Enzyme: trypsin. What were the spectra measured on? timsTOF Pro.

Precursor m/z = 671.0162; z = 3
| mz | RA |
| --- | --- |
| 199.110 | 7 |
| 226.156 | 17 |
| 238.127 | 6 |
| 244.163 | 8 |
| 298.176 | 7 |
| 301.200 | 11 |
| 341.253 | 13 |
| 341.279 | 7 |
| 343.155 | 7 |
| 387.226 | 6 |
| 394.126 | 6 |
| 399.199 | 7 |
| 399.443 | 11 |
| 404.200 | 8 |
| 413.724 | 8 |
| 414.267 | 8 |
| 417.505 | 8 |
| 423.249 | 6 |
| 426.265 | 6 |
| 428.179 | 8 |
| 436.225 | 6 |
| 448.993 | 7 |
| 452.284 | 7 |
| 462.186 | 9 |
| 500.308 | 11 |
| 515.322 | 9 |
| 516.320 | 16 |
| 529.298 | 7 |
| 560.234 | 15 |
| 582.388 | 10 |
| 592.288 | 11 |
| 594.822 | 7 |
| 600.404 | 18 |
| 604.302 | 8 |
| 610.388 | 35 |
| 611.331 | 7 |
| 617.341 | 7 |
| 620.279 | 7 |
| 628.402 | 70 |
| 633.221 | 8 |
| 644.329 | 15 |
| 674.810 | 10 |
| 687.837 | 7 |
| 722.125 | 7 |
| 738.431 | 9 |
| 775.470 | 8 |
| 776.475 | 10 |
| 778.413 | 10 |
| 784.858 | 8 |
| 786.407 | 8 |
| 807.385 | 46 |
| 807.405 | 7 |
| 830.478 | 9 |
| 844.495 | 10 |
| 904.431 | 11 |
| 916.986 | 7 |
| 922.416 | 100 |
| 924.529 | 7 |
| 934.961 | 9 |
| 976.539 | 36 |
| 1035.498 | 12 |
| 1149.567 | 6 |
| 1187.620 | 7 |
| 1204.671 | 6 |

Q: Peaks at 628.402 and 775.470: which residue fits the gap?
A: They sit 147.068 apart, and that matches phenylalanine (F) (residue mass 147.068).

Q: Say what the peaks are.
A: y2+ +PK 244.163 | y4+ +IG 414.267 | y5+ +D 529.298 | y6+ +D 644.329 | y7+ +Y 807.385 | y7++ 404.200 | y8+ +D 922.416 | y9+ +L 1035.498 | b3+ +KVI 341.253 | b5+ +SS 515.322 | b6+ +I 628.402 | b7+ +F 775.470 | b9+ +SN 976.539 | b11+ +LD 1204.671 | y2-H2O+ 226.156 | b6-H2O+ 610.388 | b8-H2O+ 844.495 | b8-NH3++ 423.249 | b11-NH3+ 1187.620 | a6+ 600.404 | internal VISS 387.226 | internal DYD 394.126

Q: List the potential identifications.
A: KVISSIFSNLDYDDIGPK
Estimated confidence: 99%
Lower-ranked matches: n/a

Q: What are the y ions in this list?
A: y2, y4, y5, y6, y7, y8 and y9.

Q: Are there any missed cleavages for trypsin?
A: Missed after K1; count 1.

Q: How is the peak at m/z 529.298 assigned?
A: Peak m/z 529.298 -> y5+: the last 5 residues (DIGPK), charge 1+.

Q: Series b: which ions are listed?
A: b3, b5, b6, b7, b9 and b11.